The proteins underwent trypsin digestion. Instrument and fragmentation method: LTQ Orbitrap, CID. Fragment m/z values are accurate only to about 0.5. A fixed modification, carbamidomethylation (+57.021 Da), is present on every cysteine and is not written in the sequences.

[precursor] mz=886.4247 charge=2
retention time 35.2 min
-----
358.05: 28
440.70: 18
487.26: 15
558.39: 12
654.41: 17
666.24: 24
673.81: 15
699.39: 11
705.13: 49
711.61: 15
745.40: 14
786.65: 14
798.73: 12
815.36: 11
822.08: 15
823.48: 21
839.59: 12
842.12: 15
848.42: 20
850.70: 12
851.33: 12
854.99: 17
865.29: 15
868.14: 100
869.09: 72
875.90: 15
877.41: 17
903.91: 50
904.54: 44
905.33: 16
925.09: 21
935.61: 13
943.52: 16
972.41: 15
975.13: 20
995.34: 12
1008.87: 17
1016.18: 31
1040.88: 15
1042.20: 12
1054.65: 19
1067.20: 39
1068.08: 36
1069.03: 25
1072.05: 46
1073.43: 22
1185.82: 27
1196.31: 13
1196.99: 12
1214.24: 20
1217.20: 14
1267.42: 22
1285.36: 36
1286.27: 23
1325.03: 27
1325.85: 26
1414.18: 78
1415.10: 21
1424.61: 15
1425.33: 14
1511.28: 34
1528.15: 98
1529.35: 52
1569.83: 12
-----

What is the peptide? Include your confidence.
#1 EAFVEEYGFNVENPK	90%

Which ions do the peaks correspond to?
358.05,y(3)
487.26,y(4)
705.13,b(6)
868.14,b(7)
869.09,b(7)+i
877.41,precursor-18(2+)
904.54,y(8)
925.09,b(8)
1067.20,y(9)
1072.05,b(9)
1196.31,y(10)
1267.42,b(11)-18
1285.36,b(11)
1286.27,b(11)+i
1414.18,b(12)
1415.10,b(12)+i
1424.61,y(12)

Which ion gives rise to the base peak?
For m/z 868.14, the assignment is b(7): the first 7 residues (EAFVEEY), charge 1+.

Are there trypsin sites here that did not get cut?
Missed cleavages: none.

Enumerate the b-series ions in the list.
b6, b7, b8, b9, b11 and b12.